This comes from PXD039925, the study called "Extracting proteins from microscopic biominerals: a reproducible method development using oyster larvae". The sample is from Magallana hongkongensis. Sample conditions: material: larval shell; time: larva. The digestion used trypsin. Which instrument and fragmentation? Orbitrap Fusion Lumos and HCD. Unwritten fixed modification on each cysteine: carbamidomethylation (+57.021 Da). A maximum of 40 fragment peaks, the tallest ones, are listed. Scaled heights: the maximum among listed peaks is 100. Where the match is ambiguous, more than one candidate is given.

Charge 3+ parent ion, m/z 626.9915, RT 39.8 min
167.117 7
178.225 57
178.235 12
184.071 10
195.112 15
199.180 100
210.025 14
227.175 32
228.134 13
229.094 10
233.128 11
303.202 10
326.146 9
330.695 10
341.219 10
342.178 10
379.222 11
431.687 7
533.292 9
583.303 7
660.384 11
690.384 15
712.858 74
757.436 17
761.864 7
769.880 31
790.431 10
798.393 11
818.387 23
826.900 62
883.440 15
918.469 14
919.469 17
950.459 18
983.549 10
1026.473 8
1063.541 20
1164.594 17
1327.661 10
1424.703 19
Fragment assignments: y3+ +GVK at 303.202; y5+ +TE at 533.292; y7+ +KE at 790.431; y8+ +C at 950.459; y9+ +L at 1063.541; y10+ +T at 1164.594; y11+ +Y at 1327.661; y12+ +P at 1424.703; y12++ at 712.858; y13++ +N at 769.880; y14++ +N at 826.900; y15++ +L at 883.440; b2+ +LL at 227.175; b3+ +N at 341.219; y14-NH3++ at 818.387; a2+ at 199.180; internal LN at 228.134; internal NN at 229.094; internal NNP at 326.146; internal LNN at 342.178
Possible identities:
  LLNNPYTLCKETEGVK	0.99
Modifications: only the fixed ones
Calculated mass: 1877.9557 Da
Mass error: -1.6 ppm
Bonds covered: 11 of 15